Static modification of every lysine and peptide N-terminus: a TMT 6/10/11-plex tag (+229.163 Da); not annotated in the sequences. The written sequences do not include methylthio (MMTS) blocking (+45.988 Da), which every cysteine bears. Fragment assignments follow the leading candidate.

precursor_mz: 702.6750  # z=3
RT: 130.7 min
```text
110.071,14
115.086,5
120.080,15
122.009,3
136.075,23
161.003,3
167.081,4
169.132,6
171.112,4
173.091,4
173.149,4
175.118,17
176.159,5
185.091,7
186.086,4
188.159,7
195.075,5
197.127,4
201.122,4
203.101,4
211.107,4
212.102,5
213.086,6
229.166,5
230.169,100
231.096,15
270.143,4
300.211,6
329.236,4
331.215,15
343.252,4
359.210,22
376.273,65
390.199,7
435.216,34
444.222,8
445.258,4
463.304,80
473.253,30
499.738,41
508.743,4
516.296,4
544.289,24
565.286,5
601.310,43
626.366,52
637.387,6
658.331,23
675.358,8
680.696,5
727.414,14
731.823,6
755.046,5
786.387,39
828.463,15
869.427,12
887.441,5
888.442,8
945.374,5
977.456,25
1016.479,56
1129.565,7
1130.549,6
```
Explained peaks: immonium Y at 136.075, int(TT-18) at 185.091, int(NA) at 186.086, int(TT) at 203.101, int(TE-18) at 213.086, intact tag at 230.169, int(TE) at 231.096, a1 at 331.215, b1 at 359.210, y1 at 376.273, a2 at 445.258, y2 at 463.304, b2 at 473.253, a3 at 516.296, b3 at 544.289, b4 at 601.310, y3 at 626.366, b5 at 658.331, y4 at 727.414, b6 at 786.387, y5 at 828.463, b7-18 at 869.427, b7 at 887.441, y6 at 977.456, b8 at 1016.479, b9 at 1129.565
Ranked matches:
  ENAGGQTEICTTYSK (99%)
Mass error: -6.8 ppm; Share of listed intensity explained: 71%; Cleavages seen: 14 of 14; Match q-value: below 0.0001; Neutral mass: 2105.003 Da; Order not shown by the fragments: none

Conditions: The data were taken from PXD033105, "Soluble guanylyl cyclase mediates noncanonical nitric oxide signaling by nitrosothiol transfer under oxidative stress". Species in the dataset: Mus musculus and Rattus norvegicus. The study asks how soluble guanylyl cyclase (GC1) alpha subunit transfers nitrosothiols to other proteins (transnitrosation) under oxidative stress, including to oxidized thioredoxin 1 and RhoA. Cysteine S-nitrosation targets were identified by TMT-labelled quantitative proteomics with biotin-switch enrichment of modified peptides. Digestion enzyme: trypsin. Source instrument: Q Exactive HF.